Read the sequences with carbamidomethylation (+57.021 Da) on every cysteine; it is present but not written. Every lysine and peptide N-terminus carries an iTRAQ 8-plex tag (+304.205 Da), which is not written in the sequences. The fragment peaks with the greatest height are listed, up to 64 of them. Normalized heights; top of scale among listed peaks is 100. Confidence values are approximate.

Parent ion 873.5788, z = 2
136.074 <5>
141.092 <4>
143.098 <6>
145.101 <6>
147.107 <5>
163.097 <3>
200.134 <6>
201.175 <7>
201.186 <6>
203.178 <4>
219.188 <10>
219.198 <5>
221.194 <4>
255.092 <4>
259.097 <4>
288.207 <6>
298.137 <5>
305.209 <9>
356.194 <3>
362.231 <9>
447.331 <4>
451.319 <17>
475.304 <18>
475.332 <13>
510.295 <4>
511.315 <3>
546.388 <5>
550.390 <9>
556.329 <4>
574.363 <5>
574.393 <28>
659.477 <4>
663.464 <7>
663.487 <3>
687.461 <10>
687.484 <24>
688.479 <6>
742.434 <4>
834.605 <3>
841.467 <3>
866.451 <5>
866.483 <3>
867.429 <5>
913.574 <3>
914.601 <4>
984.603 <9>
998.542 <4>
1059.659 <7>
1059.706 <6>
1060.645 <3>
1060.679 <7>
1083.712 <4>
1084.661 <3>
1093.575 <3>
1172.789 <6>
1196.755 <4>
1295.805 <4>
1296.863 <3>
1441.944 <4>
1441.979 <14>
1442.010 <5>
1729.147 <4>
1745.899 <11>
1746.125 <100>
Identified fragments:
ion	m/z
y1	451.319
y2	550.390
y3	663.464
y7	1059.659
b1	362.231
b3	574.393
b4	687.461
b6	913.574
b7	984.603
b9	1196.755
b10	1295.805
a2	447.331
a3	546.388
a4	659.477
precursor	1746.125
internal-PEA	298.137
internal-PEAVL	510.295
Match: GLVLPEAVLVK, probability 99%
Modifications: only the fixed ones; Elemental formula: C68[13C]14H144N18[15N]2O20; Calculated monoisotopic mass: 1745.1276 Da; Mass error: +8.8 ppm; Backbone bonds with an ion: 8 of 10; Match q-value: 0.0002; Neutral mass: 1745.143 Da; Order not shown by the fragments: L2-V3, P5-E6

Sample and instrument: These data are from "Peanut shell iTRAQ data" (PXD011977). Biological source: Arachis hypogaea. Sample conditions: run type: fraction series; material: shell; extract: high-pH reversed-phase peptide fraction; itraq channels: mixed treatment conditions. Proteins were proteolysed with trypsin. Instrument = TripleTOF 5600.